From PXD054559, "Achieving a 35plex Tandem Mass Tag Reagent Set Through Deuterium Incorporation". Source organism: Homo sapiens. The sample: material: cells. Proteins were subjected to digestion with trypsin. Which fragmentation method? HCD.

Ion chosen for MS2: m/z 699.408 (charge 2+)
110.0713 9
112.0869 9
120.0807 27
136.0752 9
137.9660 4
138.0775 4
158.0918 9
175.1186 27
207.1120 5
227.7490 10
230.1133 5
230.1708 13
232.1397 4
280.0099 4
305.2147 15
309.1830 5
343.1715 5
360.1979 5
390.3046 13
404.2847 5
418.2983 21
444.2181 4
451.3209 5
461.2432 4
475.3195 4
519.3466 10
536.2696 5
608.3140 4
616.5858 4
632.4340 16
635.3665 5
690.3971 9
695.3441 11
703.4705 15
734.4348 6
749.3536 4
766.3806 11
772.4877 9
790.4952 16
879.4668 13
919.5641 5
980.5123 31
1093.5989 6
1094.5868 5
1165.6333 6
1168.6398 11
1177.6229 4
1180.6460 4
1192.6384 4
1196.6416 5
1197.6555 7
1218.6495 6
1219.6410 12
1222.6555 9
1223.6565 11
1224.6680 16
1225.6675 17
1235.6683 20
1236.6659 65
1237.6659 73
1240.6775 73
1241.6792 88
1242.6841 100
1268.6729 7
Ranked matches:
* (tmtpro)-LTLASFTQGR (99%)
Modifications: a TMTpro tag on the N-terminus
Elemental formula: C56[13C]7H105N15[15N]2O18
Monoisotopic mass: 1396.7999 Da
Bond coverage: 9 of 9
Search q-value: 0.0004
Precursor neutral mass: 1396.801 Da
Assigned peaks: y9 980.5123, imm. F 120.0807, y1 175.1186, b1 418.2983, b5 790.4952, b3 632.4340, b4 703.4705, cleaved tag 305.2147, y8 879.4668, a1 390.3046, y6 695.3441, y7 766.3806, b2 519.3466, imm. R-17 112.0869, precursor-18(2+) 690.3971, y1-17 158.0918, b5-18 772.4877, y3 360.1979, b6-18 919.5641, y3-17 343.1715, y2 232.1397, y5 608.3140, y4 461.2432, y7-17 749.3536, y4-17 444.2181